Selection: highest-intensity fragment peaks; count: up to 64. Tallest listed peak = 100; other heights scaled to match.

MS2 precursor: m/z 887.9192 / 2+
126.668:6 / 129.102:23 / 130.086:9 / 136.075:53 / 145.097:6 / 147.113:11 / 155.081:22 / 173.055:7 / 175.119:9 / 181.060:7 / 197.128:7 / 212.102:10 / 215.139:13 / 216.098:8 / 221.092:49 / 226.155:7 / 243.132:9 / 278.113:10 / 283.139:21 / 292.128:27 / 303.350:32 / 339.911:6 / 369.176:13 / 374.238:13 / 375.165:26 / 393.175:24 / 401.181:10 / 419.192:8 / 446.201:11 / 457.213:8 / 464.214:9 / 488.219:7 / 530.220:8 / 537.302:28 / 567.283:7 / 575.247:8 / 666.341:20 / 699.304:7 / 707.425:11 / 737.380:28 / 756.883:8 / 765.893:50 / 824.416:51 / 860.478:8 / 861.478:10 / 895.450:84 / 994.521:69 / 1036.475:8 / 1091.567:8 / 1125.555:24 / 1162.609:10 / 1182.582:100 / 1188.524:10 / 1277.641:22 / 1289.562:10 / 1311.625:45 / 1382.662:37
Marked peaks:
129.102,y1-H2O+
130.086,y1-NH3+
136.075,imm Y
147.113,y1+
221.092,b2+
278.113,internal-YN
292.128,b3+
374.238,y3+
375.165,b4-H2O+
393.175,b4+
446.201,b5-H2O+
464.214,b5+
537.302,y4+
575.247,b6-H2O+
666.341,y5+
737.380,y6+
824.416,y7+
895.450,y8+
994.521,y9+
1125.555,y10+
1182.582,y11+
1311.625,y12+
1382.662,y13+
Proposed peptide: YGATAEGMVASAEYNIK, confident
Chemical formula: C77H119N19O27S
Intensity explained: 66%
Cleavages seen: 14 of 16
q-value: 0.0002
Neutral mass: 1773.824 Da

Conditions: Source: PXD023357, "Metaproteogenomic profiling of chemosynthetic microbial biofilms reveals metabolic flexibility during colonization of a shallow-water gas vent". Sample details: organism: microbial mat metagenome (Epsilon- and Gammaproteobacteria); material: filamentous microbial biofilm; setting: shallow-water marine gas vent, about 3 m depth; extract: total protein, Laemmli buffer and urea, in-gel trypsin digest; method: label-free nanoLC-MS/MS, C18, Q Exactive HF, data-dependent acquisition. Proteins were subjected to digestion with trypsin.